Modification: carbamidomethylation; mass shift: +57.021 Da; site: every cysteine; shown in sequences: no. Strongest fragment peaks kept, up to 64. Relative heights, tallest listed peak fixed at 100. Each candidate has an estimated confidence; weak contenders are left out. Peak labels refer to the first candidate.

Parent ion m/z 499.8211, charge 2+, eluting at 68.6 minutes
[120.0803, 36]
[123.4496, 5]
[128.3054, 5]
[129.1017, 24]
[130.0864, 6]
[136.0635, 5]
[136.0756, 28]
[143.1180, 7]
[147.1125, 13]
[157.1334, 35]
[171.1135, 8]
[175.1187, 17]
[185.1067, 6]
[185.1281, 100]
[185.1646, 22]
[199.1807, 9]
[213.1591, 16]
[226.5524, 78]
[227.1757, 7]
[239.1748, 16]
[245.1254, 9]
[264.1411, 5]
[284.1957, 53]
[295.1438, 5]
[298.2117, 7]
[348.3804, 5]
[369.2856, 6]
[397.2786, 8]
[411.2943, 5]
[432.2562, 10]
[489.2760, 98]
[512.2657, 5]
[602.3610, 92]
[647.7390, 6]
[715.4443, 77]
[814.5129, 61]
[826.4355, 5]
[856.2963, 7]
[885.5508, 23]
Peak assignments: int AV-CO = 143.1180 | a2+ = 157.1334 | int AV = 171.1135 | y1+ = 175.1187 | b2+ = 185.1281 | int VL-CO = 185.1646 | int LL-CO = 199.1807 | int VL = 213.1591 | int LL = 227.1757 | y2-NH3+ = 245.1254 | b3+ = 284.1957 | a4+ = 369.2856 | b4+ = 397.2786 | y4+ = 432.2562 | y5+ = 489.2760 | y6+ = 602.3610 | y7+ = 715.4443 | y8+ = 814.5129 | y9+ = 885.5508
Call: IAVLLGGISR
Confidence: 0.99
Molecular formula: C45H83N13O12 | Cleavages seen: 7 of 9 | Source protein: D-alanine--D-alanine ligase (ddl, A0ABX5QSP0) | Measured neutral mass: 997.628 Da

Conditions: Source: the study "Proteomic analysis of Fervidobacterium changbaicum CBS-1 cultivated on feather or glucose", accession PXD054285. The biological source of the sample is Fervidobacterium changbaicum. Sample details: strain: CBS-1; genome: CP026721. Digestion of the proteins employed trypsin. Run on Orbitrap Exploris 480.